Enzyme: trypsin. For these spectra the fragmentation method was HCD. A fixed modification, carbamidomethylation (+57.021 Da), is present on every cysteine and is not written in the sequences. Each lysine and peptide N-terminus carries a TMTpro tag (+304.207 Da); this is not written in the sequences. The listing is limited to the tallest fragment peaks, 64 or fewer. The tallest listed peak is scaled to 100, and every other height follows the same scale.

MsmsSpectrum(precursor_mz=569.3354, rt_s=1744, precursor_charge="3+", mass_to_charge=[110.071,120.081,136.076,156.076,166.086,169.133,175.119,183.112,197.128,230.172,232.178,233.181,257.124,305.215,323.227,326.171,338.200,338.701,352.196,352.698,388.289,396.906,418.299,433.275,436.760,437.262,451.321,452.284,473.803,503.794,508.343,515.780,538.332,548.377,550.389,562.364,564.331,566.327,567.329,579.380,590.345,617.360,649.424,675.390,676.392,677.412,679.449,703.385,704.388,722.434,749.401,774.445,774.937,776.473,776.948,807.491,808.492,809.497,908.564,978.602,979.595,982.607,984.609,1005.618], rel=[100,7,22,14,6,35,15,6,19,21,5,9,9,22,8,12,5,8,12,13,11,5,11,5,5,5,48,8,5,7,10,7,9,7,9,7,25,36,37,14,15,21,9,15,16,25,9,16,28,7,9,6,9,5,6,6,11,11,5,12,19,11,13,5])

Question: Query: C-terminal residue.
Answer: Lysine (K).

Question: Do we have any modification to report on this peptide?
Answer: No.

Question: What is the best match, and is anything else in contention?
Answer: FNHPVEVQK - almost certain

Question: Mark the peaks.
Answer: y(1) (451.321); y(2) (579.380); y(4) (807.491); b(1) (452.284); b(2) (566.327); b(3) (703.385); b(3)++ (352.196); a(2) (538.332); a(3) (675.390); int. PVE (326.171); Imm-H (110.071); Imm-F (120.081); whole tag (305.215)

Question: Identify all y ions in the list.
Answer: y1, y2 and y4.